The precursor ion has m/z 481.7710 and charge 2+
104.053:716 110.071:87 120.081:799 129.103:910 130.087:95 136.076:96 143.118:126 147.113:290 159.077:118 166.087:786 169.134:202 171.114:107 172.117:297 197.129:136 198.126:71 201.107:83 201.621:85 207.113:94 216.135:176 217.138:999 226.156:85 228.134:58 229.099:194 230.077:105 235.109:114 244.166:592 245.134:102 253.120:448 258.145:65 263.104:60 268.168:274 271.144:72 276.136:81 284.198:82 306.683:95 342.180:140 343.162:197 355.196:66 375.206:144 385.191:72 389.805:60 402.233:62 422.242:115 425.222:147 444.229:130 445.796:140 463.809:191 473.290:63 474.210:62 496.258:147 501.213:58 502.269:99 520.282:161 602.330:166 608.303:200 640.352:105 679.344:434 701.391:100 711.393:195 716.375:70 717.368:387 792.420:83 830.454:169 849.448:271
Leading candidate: LGIAGEFQK
Reliability: confident
Runners-up: none
Modifications: none
Formula: C44H71N11O13
Intensity explained: 29%
Protein: Folylpolyglutamate synthase (MET7, Q08645)
Residues: 326-334
Taxon: Saccharomyces cerevisiae
Residues whose order the peaks leave open: G5-E6, F7-Q8
Assigned peaks: 120.081 [Imm-F]; 129.103 [y1-H2O]; 130.087 [y1-NH3]; 143.118 [a2]; 147.113 [y1]; 171.114 [b2]; 258.145 [y2-NH3]; 284.198 [b3]; 422.242 [y3]; 425.222 [y8²⁺]; 608.303 [y5]; 679.344 [y6]; 792.420 [y7]; 849.448 [y8]

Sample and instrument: The specimen is from Saccharomyces cerevisiae. Experimental condition: material: mitochondria; genotype: wild type; method: Orbitrap Exploris 480, DDA positive mode. Proteins were proteolysed with trypsin. Fragmented using HCD.